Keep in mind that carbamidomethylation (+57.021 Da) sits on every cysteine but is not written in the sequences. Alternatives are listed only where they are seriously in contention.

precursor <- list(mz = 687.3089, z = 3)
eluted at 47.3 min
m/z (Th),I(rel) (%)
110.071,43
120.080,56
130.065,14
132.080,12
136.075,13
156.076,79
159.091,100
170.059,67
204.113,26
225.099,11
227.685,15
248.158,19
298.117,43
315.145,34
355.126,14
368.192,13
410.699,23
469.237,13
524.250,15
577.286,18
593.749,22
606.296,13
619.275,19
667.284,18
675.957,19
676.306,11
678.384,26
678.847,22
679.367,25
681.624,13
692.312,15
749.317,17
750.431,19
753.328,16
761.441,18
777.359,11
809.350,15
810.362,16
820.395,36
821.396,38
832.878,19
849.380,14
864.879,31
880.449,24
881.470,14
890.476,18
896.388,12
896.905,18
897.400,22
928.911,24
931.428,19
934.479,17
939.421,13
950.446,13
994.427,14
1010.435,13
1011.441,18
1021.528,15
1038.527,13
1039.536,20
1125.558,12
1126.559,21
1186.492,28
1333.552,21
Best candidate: WQQGNIFSCSVM[Oxidation]HEALH
Certainty: secure
PTMs: oxidation on M12 | Precursor error: +0.4 ppm | Protein: Immunoglobulin heavy constant gamma 3 (IGHG3, P01860) | Protein positions: 347-363 | Order not shown by the fragments: W1-Q2, G4-I6, S8-C9, S10-V11, E14-A15
Labelled peaks: y1 = 156.076; y4 = 469.237; y5 = 606.296; y6 = 753.328; y8 = 939.421; y10 = 1186.492; y10++ = 593.749; y11 = 1333.552; y11++ = 667.284; y14++ = 809.350; b2 = 315.145; b15++ = 896.388; y14-CH4SO++ = 777.359; y15-NH3++ = 864.879; y16-NH3++ = 928.911; b2-NH3 = 298.117; precursor-NH3+++ = 681.624; H immonium = 110.071; F immonium = 120.080; W immonium = 159.091

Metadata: The origin of the sample is Homo sapiens. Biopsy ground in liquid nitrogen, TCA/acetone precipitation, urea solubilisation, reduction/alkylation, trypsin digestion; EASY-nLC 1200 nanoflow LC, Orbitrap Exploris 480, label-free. Recorded for this sample: material: colon biopsy tissue; clinical group: severe ulcerative colitis; treatment: none (no infliximab history). Enzymatic digestion was performed using trypsin. Instrument used: Orbitrap Exploris 480. Fragmentation used: HCD.